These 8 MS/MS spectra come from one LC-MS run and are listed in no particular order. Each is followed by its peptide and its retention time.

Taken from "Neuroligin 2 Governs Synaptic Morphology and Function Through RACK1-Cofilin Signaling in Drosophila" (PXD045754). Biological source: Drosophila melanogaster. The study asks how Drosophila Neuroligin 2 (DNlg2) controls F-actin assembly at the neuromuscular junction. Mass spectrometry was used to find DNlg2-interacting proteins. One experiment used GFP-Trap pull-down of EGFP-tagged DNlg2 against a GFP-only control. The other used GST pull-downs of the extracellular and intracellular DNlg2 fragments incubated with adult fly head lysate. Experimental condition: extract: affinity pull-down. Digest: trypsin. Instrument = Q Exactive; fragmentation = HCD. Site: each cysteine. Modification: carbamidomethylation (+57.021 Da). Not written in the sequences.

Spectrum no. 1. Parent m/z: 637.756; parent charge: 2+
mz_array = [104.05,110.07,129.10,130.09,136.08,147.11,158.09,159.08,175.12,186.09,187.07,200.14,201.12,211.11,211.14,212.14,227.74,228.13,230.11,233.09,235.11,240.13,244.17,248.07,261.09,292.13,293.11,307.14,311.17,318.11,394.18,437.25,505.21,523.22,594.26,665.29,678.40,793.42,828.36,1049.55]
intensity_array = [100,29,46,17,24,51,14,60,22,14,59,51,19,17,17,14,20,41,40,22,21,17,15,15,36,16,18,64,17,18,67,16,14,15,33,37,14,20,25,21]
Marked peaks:
ion	m/z
y1 +K	147.11
y2 +C	307.14
y3 +S	394.18
y4 +E	523.22
y5 +A	594.26
y6 +A	665.29
y7 +Y	828.36
b2 +DA	187.07
b3 +M	318.11
y1-H2O	129.10
y1-NH3	130.09
y4-H2O	505.21
a2	159.08
internal ME-CO	233.09
internal YA	235.11
internal ME	261.09
internal EY	293.11
Imm-M	104.05
Imm-Y	136.08
Putative peptide: DAMEYAAESCK
ID confidence: 0.99
Retention time: 28.9 min

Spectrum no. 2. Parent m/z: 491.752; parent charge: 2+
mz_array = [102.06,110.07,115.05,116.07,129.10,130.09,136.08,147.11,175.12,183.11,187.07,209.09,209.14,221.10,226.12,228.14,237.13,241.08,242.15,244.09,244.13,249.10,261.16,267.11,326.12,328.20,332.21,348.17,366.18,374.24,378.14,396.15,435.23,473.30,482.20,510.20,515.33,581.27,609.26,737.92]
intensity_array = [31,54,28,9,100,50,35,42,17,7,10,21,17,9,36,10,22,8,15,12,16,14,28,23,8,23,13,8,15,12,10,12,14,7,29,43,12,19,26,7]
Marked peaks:
ion	m/z
y1 +K	147.11
y2 +N	261.16
y3 +L	374.24
y4 +V	473.30
b2 +GG	115.05
b3 +E	244.09
b5 +EH	510.20
b6 +V	609.26
y1-H2O	129.10
y1-NH3	130.09
y2-NH3	244.13
a5	482.20
a6	581.27
internal EHV-H2O	348.17
internal EHV	366.18
internal EEH-H2O	378.14
internal EEH	396.15
Imm-E	102.06
Imm-H	110.07
Putative peptide: GGEEHVLNK
ID confidence: 0.99
Retention time: 14.2 min

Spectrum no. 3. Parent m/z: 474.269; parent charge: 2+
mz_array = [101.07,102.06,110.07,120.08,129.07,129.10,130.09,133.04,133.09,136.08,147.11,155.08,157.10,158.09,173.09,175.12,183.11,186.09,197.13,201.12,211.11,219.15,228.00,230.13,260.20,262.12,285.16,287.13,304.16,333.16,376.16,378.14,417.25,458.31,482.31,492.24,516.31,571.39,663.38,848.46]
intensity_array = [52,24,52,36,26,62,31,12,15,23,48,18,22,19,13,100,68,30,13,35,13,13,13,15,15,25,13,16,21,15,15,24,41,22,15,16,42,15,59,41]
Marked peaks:
ion	m/z
y1 +R	175.12
y2 +E	304.16
y3 +I	417.25
y4 +V	516.31
y5 +F	663.38
y7 +GQ	848.46
b2 +VG	157.10
b3 +Q	285.16
y1-NH3	158.09
y2-NH3	287.13
a2	129.10
internal GQ	186.09
internal GQF	333.16
Imm-Q	101.07
Imm-E	102.06
Imm-F	120.08
Putative peptide: VGQFVIER
ID confidence: 0.99
Retention time: 41.1 min

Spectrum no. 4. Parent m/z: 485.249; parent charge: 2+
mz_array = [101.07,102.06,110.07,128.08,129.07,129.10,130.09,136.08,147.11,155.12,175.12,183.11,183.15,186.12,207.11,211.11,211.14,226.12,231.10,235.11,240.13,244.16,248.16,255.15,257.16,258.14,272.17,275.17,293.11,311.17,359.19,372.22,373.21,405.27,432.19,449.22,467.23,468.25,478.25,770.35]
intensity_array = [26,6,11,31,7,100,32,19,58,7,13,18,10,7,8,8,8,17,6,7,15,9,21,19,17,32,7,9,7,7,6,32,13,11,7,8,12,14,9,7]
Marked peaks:
ion	m/z
y1 +K	147.11
y2 +T	248.16
y4 +TE	478.25
y6 +YE	770.35
y1-H2O	129.10
y1-NH3	130.09
y3-H2O	359.19
b2-NH3	183.11
Imm-E	102.06
Imm-Y	136.08
Putative peptide: KAYETETK
ID confidence: 0.99
Retention time: 10.1 min

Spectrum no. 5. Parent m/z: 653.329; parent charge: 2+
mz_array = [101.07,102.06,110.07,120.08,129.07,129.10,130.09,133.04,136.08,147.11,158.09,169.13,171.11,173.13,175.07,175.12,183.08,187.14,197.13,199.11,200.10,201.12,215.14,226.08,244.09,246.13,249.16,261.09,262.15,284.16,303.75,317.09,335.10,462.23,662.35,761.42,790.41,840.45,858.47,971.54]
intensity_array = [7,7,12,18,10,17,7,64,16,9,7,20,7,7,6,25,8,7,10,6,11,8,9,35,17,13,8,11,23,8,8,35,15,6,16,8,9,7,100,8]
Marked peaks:
ion	m/z
y1 +R	175.12
y2 +S	262.15
y4 +AE	462.23
y6 +SL	662.35
y7 +V	761.42
y8 +P	858.47
y9 +L	971.54
b2 +SS	175.07
b3 +C	335.10
y1-NH3	158.09
y8-H2O	840.45
b3-H2O	317.09
internal PV-CO	169.13
internal SL-CO	173.13
internal PV	197.13
internal SL	201.12
internal PVS	284.16
Imm-E	102.06
Imm-C(cam)	133.04
Putative peptide: SSCLPVSLAESR
ID confidence: 0.99
Retention time: 43.8 min

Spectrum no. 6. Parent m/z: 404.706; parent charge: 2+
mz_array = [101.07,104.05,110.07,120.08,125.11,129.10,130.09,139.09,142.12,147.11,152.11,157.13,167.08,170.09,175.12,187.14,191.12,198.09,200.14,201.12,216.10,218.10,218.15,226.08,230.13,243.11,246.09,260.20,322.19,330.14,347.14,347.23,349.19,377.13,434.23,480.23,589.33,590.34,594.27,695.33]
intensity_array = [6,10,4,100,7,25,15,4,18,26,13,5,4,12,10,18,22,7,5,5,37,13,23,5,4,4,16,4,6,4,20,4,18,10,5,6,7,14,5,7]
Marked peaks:
ion	m/z
y1 +K	147.11
y2 +A	218.15
y3 +M	349.19
y4 +M	480.23
y5 +N	594.27
y6 +T	695.33
y1-H2O	129.10
y1-NH3	130.09
y2-H2O	200.14
y2-NH3	201.12
a2	187.14
internal TNM	347.14
internal NMM	377.13
Imm-M	104.05
Putative peptide: LTNMMAK
ID confidence: 0.99
Retention time: 27.6 min

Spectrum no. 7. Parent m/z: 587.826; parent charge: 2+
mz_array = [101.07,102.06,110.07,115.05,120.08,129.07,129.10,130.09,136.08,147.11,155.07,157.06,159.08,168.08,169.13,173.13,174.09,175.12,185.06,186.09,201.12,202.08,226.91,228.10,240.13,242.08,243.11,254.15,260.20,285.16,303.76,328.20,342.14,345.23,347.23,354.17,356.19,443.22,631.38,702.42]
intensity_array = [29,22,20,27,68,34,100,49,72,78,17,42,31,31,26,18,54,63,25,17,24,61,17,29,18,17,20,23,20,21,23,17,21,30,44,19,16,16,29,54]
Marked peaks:
ion	m/z
y1 +K	147.11
y2 +I	260.20
y3 +S	347.23
y6 +GNI	631.38
y7 +A	702.42
b2 +NS	202.08
y1-H2O	129.10
y1-NH3	130.09
b2-NH3	185.06
b3-NH3	242.08
b4-H2O	342.14
a2	174.09
internal AGN	243.11
internal GNI	285.16
internal LAGN	356.19
Putative peptide: NSGTLAGNISIK
ID confidence: 0.99
Retention time: 40.1 min

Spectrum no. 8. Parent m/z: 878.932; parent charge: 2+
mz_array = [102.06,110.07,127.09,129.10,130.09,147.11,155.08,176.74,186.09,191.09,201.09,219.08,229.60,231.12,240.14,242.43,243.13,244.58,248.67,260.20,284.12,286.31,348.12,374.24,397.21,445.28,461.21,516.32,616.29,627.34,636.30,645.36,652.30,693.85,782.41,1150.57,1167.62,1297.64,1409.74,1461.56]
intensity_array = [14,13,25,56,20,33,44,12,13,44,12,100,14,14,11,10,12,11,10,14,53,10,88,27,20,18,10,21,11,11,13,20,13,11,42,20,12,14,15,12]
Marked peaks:
ion	m/z
y1 +K	147.11
y2 +L	260.20
y3 +N	374.24
y4 +A	445.28
y5 +A	516.32
y6 +E	645.36
y7 +H	782.41
y10 +EQK	1167.62
y12 +LE	1409.74
b2 +M[Oxidation]A	219.08
b3 +E	348.12
b4 +L	461.21
y1-H2O	129.10
y1-NH3	130.09
y6-H2O	627.34
y10-NH3	1150.57
b2-CH4SO	155.08
b3-CH4SO	284.12
b4-CH4SO	397.21
a2	191.09
internal AN	186.09
internal AE	201.09
internal EL	243.13
Imm-E	102.06
Imm-H	110.07
Putative peptide: M[Oxidation]AELEEQKHEAANLK
ID confidence: 0.99
Retention time: 28.1 min